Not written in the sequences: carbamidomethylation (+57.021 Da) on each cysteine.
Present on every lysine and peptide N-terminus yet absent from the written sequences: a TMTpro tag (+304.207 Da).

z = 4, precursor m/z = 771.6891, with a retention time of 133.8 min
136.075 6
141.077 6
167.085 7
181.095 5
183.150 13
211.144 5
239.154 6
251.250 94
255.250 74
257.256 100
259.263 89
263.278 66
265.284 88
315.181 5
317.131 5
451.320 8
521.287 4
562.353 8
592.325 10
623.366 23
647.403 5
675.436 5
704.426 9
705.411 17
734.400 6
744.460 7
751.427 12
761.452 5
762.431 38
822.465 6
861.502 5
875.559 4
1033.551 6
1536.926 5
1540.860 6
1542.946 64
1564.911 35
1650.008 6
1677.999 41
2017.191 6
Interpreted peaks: 451.32 (y1); 623.37 (y3); 751.43 (y4); 822.47 (y5); 521.29 (b2); 592.33 (b3); 705.41 (b4); 762.43 (b5); 861.50 (b6); 1033.55 (b8); 1564.91 (b10); 1678.00 (b11); 2017.19 (b14); 734.40 (y4-NH3); 1536.93 (a10); 1650.01 (a11); 647.40 (int. DVK); 704.43 (int. GDVK)
Proposed peptide: SEALGVGDVKLPLEMNAQGDK
Conf.: firm
Runners-up: none
Modifications: only the fixed ones
Monoisotopic mass: 3082.7154 Da
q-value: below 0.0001
Protein: Testin (Tes, A0A9J7KEE1)
Taxon: Cricetulus griseus
Observed mass: 3082.727 Da

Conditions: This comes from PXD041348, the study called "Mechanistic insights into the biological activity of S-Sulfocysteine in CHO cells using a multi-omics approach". Biological source: Cricetulus griseus. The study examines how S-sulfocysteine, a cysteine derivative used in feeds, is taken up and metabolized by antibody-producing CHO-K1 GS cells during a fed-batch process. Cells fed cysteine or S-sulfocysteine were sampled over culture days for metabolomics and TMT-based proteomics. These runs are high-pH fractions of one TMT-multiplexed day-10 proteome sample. Sample conditions: run type: fraction series; strain: CHO-K1 GS; material: cells; extract: tryptic peptides, high pH reversed-phase fraction; fraction: fraction 3. The digestion used trypsin. The peptides were measured on timsTOF Pro.